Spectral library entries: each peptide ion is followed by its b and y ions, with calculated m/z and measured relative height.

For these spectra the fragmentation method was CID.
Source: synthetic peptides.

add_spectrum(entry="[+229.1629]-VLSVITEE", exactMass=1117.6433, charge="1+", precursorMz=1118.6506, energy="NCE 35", ions={329.2386: (7, "b_1+"), 442.3227: (19, "b_2+"), 529.3547: (40, "b_3+"), 628.4232: (74, "b_4+"), 741.5072: (100, "b_5+"), 790.4193: (1, "y_7+"), 842.5549: (48, "b_6+"), 971.5975: (67, "b_7+")})

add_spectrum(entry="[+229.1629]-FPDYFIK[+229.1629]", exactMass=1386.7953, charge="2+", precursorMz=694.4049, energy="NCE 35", ions={376.2757: (27, "y_1+"), 377.2386: (70, "b_1+"), 474.2914: (2, "b_2+"), 489.3598: (15, "y_2+"), 589.3184: (99, "b_3+"), 636.4282: (14, "y_3+"), 752.3817: (6, "b_4+"), 799.4915: (96, "y_4+"), 899.4501: (9, "b_5+"), 914.5185: (3, "y_5+"), 1011.5712: (100, "y_6+"), 1012.5341: (83, "b_6+")})

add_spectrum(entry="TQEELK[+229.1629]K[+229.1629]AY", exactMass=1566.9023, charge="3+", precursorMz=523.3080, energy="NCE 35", ions={182.0812: (3, "y_1+"), 230.1135: (16, "b_2+"), 253.1183: (4, "y_2+"), 359.1561: (5, "b_3+"), 479.7740: (14, "b_6++"), 484.3207: (12, "y_4++"), 488.1987: (6, "b_4+"), 540.8627: (9, "y_5++"), 601.2828: (3, "b_5+"), 605.3840: (24, "y_6++"), 610.3762: (13, "y_3+"), 658.4030: (24, "b_7++"), 669.9053: (100, "y_7++"), 693.9215: (4, "b_8++")})

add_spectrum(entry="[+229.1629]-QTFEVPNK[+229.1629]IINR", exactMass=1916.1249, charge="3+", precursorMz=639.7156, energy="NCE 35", ions={289.1619: (3, "y_2+"), 358.2288: (13, "b_1+"), 402.2459: (3, "y_3+"), 436.7976: (3, "y_5++"), 459.2765: (10, "b_2+"), 493.8191: (2, "y_6++"), 515.3300: (5, "y_4+"), 542.3455: (30, "y_7++"), 591.8796: (100, "y_8++"), 606.3448: (10, "b_3+"), 656.4009: (5, "y_9++"), 701.9084: (15, "b_8++"), 729.9351: (10, "y_10++"), 735.3875: (65, "b_4+"), 758.4504: (30, "b_9++"), 780.4590: (26, "y_11++"), 814.9924: (20, "b_10++"), 834.4559: (28, "b_5+"), 872.0139: (43, "b_11++"), 872.5879: (50, "y_5+"), 986.6309: (2, "y_6+"), 1045.5516: (2, "b_7+"), 1083.6836: (19, "y_7+"), 1182.7520: (2, "y_8+"), 1311.7946: (1, "y_9+")})

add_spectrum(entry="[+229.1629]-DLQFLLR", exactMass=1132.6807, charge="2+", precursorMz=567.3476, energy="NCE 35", ions={175.1190: (24, "y_1+"), 288.2030: (5, "y_2+"), 345.1971: (50, "b_1+"), 401.2871: (6, "y_3+"), 458.2812: (12, "b_2+"), 548.3555: (12, "y_4+"), 586.3398: (48, "b_3+"), 676.4141: (13, "y_5+"), 733.4082: (78, "b_4+"), 789.4981: (67, "y_6+"), 846.4922: (100, "b_5+"), 959.5764: (60, "b_6+")})

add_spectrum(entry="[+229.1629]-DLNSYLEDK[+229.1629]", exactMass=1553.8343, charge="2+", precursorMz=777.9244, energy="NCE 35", ions={345.1971: (28, "b_1+"), 376.2757: (84, "y_1+"), 458.2812: (12, "b_2+"), 491.3027: (22, "y_2+"), 492.2660: (3, "y_6++"), 572.3242: (20, "b_3+"), 620.3453: (18, "y_3+"), 659.3562: (14, "b_4+"), 733.4293: (24, "y_4+"), 822.4195: (19, "b_5+"), 896.4927: (18, "y_5+"), 935.5035: (20, "b_6+"), 983.5247: (21, "y_6+"), 1064.5461: (29, "b_7+"), 1097.5676: (22, "y_7+"), 1179.5731: (100, "b_8+"), 1210.6517: (22, "y_8+")})

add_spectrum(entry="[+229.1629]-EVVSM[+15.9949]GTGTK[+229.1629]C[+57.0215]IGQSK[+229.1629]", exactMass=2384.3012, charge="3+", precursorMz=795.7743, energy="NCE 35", ions={359.2128: (50, "b_1+"), 458.2812: (50, "b_2+"), 557.3496: (50, "b_3+"), 648.3878: (100, "y_4+"), 914.9867: (50, "y_13++"), 1014.0551: (50, "y_15++")})